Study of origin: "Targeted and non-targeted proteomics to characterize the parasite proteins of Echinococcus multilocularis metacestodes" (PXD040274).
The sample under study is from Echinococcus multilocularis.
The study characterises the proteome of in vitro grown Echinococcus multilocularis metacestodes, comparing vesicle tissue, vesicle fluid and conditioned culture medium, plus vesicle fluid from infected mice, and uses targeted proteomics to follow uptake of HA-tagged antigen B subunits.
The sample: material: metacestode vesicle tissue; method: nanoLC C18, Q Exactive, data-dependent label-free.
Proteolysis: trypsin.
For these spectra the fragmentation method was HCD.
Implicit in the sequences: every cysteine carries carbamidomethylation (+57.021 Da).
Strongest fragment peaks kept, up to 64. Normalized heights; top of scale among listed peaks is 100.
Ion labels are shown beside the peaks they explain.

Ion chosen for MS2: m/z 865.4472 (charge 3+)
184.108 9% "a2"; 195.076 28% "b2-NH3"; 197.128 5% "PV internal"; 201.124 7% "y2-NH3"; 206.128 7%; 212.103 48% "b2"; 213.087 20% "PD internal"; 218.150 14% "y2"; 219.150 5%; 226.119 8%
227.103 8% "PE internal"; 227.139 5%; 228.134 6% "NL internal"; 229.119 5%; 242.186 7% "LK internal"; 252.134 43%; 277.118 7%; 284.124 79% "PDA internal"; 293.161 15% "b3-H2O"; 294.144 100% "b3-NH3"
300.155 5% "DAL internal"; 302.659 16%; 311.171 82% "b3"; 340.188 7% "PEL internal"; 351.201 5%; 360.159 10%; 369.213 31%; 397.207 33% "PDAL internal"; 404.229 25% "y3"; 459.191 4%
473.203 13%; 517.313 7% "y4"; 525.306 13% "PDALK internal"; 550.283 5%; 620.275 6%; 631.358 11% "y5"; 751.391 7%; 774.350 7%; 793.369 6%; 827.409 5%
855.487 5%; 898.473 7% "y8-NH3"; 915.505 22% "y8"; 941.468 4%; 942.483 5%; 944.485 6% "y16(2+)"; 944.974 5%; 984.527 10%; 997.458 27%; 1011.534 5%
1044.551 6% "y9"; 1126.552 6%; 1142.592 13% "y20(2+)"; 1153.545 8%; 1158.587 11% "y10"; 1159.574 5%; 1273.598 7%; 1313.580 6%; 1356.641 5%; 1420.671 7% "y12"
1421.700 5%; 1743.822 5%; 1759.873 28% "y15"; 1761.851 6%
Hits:
* NPVPDALKPELFDNEGNLNIWAK | 99%
PTMs: none
Calculated mass: 2593.3177 Da
Precursor error: +0.8 ppm
Matched intensity: 67%
Backbone bonds with an ion: 12 of 22
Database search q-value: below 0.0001
Organism: Echinococcus multilocularis
Precursor neutral mass: 2593.320 Da